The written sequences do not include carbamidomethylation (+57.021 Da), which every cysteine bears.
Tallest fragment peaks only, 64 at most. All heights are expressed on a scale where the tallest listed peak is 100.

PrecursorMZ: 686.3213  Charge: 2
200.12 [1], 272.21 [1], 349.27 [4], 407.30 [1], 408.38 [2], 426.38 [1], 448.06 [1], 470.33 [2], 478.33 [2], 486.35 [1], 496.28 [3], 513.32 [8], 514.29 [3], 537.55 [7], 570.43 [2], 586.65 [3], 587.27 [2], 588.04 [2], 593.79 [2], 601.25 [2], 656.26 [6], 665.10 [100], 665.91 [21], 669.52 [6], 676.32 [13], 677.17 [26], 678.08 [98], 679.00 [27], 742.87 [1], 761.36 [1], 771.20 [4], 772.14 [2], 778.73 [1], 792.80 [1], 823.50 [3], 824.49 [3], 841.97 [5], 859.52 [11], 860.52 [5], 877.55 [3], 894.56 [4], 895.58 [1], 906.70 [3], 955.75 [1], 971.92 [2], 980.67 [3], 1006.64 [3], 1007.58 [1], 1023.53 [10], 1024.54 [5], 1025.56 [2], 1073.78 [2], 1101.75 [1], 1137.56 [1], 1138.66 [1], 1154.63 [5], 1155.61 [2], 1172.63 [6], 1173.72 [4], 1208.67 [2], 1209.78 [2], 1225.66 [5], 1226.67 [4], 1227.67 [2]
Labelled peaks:
349.27 y3
478.33 y4
859.52 y7
1172.63 y10
513.32 b4
676.32 b5
823.50 b6
894.56 b7
1023.53 b8
1225.66 b10
496.28 b4-NH3
877.55 b7-NH3
1006.64 b8-NH3
677.17 precursor-H2O++
514.29 b4 isotope
860.52 y7 isotope
895.58 b7 isotope
1007.58 b8-NH3 isotope
1024.54 b8 isotope
1173.72 y10 isotope
1226.67 b10 isotope
Putative peptide: (carb)-RPTDYFAEMAK - probable
PTMs: carbamylation on the N-terminus
Elemental formula: C60H90N16O19S
Calculated monoisotopic mass: 1370.6289 Da
Share of listed intensity explained: 27%
Backbone bonds with an ion: 7 of 10
Stretches of unproven order: P2-D4, M9-A10

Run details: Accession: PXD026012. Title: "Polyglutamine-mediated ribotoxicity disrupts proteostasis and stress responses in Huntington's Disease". Organisms in this study: Homo sapiens and Mus musculus. Conditions of this sample: method: CID, ion trap MS/MS peak list (MaxQuant). Proteins were digested with trypsin. The fragment scans are low resolution (about ±0.5 m/z).